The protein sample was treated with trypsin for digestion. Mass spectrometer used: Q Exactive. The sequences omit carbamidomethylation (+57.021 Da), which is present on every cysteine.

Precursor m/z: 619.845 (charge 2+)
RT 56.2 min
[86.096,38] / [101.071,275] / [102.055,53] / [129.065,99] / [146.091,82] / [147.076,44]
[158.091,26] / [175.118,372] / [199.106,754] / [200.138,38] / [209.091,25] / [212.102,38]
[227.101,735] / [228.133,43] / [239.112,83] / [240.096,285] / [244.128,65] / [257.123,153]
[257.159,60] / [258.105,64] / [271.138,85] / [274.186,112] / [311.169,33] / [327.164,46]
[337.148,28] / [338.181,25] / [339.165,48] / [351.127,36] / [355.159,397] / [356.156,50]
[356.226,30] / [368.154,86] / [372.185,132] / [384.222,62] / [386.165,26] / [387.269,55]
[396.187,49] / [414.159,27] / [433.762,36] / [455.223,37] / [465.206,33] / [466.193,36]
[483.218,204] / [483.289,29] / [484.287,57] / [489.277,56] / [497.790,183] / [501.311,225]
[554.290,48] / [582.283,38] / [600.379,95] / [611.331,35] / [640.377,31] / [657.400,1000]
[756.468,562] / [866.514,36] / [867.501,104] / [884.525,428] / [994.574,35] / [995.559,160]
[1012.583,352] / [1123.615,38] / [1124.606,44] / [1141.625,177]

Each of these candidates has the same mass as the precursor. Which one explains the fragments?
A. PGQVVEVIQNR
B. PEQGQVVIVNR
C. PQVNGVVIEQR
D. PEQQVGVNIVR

Pick D, PEQQVGVNIVR. b and y ions matched in the spectrum: 2 for A, 8 for B, 2 for C and 14 for D.

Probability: 99%
Matched peaks: imm(L/I) 86.096; imm(Q) 101.071; imm(E) 102.055; y1-NH3 158.091; y1 175.118; a2 199.106; internal QV-CO 200.138; b2-H2O 209.091; b2 227.101; internal QV 228.133; internal EQ-H2O 240.096; internal QQ 257.123; y2-NH3 257.159; internal EQ 258.105; internal GVN 271.138; y2 274.186; a3 327.164; b3-H2O 337.148; b3 355.159; internal EQQ-H2O 368.154; internal QVGV 384.222; internal EQQ 386.165; y3 387.269; a4 455.223; b4-H2O 465.206; b4-NH3 466.193; b4 483.218; y4-NH3 484.287; y4 501.311; a5 554.290; b5 582.283; y5 600.379; precursor-NH3²⁺ 611.331; y6-NH3 640.377; y6 657.400; y7 756.468; y8-NH3 867.501; y8 884.525; y9-NH3 995.559; y9 1012.583; y10-H2O 1123.615; y10-NH3 1124.606; y10 1141.625